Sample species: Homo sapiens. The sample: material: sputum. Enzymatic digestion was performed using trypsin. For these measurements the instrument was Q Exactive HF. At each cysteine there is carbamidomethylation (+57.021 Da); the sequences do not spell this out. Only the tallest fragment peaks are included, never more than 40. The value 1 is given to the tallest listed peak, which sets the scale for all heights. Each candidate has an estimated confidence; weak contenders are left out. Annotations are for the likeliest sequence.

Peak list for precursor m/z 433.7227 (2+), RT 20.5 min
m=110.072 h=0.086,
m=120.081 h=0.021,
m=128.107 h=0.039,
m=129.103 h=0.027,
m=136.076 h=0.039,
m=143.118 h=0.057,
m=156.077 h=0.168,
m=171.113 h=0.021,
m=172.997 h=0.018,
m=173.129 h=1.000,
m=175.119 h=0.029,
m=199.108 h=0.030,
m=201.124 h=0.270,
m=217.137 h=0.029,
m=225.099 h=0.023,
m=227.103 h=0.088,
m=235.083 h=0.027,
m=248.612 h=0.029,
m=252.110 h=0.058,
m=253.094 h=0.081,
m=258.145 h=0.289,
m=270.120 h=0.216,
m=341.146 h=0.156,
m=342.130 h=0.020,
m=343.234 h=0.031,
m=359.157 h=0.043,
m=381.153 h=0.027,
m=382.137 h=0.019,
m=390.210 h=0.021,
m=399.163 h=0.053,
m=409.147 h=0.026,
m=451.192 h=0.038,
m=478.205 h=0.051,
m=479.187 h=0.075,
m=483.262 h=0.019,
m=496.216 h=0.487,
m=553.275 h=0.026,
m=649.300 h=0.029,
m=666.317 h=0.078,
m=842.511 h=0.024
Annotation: 156.077 = y1 +H | 270.120 = y2 +N | 399.163 = y3 +E | 496.216 = y4 +P | 248.612 = y4²⁺ | 666.317 = y6 +GL | 390.210 = y7²⁺ +L | 201.124 = b2 +SL | 258.145 = b3 +G | 252.110 = y2-H2O | 253.094 = y2-NH3 | 381.153 = y3-H2O | 382.137 = y3-NH3 | 478.205 = y4-H2O | 479.187 = y4-NH3 | 649.300 = y6-NH3 | 173.129 = a2 | 143.118 = LG-CO internal | 171.113 = LG internal | 199.108 = PE-CO internal | 227.103 = PE internal | 341.146 = PEN internal | 110.072 = H immonium
Sequence: SLGLPENH (confidence 0.99)
PTMs: none
Monoisotopic mass: 865.4294 Da
Share of listed intensity explained: 88%
Backbone bonds with an ion: 7 of 7
Organism: Homo sapiens
Peptide ends: one end was not made by the enzyme
Residues the ladder does not order: none